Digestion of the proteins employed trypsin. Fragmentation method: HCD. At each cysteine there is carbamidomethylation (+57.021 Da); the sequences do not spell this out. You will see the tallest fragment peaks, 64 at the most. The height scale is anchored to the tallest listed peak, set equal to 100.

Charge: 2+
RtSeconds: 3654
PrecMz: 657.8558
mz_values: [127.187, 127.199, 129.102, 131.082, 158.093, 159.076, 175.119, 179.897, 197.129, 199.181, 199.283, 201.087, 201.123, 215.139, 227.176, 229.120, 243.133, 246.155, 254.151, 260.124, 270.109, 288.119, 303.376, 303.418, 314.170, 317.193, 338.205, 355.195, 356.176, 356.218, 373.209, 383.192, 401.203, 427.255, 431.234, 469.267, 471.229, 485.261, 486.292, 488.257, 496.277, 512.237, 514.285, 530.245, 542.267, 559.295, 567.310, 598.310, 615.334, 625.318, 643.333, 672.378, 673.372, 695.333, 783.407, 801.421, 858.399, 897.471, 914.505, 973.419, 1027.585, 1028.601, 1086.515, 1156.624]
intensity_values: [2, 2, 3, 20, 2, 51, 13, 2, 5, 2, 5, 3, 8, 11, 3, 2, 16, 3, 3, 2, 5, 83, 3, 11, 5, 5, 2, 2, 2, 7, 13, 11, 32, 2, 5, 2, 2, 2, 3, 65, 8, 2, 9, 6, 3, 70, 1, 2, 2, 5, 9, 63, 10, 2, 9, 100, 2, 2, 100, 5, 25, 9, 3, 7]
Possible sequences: {"SAEILELAGNAAR": 0.99}
Modifications: none
Chemical formula: C55H95N17O20
Error: +2.4 ppm
Share of listed intensity explained: 89%
Bond coverage: 11 of 12
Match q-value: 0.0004
Protein's organism: Stylophora pistillata
Termini: one end was not made by the enzyme
Order not shown by the fragments: S1-A2
Assigned peaks: y8 = 801.421, y9 = 914.505, b3 = 288.119, y6 = 559.295, y5 = 488.257, y7 = 672.378, b2 = 159.076, b4 = 401.203, y10 = 1027.585, a2 = 131.082, int. EI = 243.133, y1 = 175.119, a4 = 373.209, b4-H2O = 383.192, int. EI-CO = 215.139, b6 = 643.333, b5 = 514.285, y8-H2O = 783.407, b5-H2O = 496.277, y11 = 1156.624, int. EIL = 356.218, y4 = 431.234, y3 = 317.193, int. AEI = 314.170, b3-H2O = 270.109, b6-H2O = 625.318, y2 = 246.155, int. IL = 227.176, a5 = 486.292, y6-NH3 = 542.267, int. AE = 201.087, int. EILE = 485.261, int. IL-CO = 199.181, a6 = 615.334, int. EIL-H2O = 338.205, a3 = 260.124, y9-NH3 = 897.471, y1-NH3 = 158.093, y5-NH3 = 471.229, int. AEIL = 427.255